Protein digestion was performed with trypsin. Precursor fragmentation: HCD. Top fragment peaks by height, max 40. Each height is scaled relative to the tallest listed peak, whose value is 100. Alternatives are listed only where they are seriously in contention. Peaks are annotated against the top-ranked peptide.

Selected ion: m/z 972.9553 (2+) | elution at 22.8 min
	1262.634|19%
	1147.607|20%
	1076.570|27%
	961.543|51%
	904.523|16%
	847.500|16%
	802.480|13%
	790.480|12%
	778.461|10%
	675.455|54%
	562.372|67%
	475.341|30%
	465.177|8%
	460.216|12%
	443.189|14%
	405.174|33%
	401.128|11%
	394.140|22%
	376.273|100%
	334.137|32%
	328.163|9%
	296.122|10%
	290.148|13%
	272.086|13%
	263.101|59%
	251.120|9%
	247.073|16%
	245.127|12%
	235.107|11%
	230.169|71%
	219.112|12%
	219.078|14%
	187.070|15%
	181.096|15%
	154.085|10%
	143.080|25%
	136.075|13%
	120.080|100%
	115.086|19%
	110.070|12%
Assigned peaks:
376.273  y(1)
475.341  y(2)
562.372  y(3)
675.455  y(4)
790.480  y(5)
847.500  y(6)
904.523  y(7)
961.543  y(8)
1076.570  y(9)
1147.607  y(10)
1262.634  y(11)
143.080  b(2)
290.148  b(3)
405.174  b(4)
115.086  a(2)
187.070  int(DA)
219.078  int(DM-CO)
219.112  int(AF)
235.107  int(FD-CO)
247.073  int(DM)
263.101  int(FD)
334.137  int(AFD)
394.140  int(FDM)
465.177  int(AFDM)
120.080  imm. F
230.169  cleaved tag
Suggested sequence: AAFDMFDADGGGDISVK[+229.1629], 99%
Modified residues: a TMT 6/10/11-plex tag on K17 | Calculated mass: 1943.9138 Da | Matched intensity: 84% | Cleavages seen: 14 of 16 | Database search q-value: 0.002 | Neutral mass: 1943.896 Da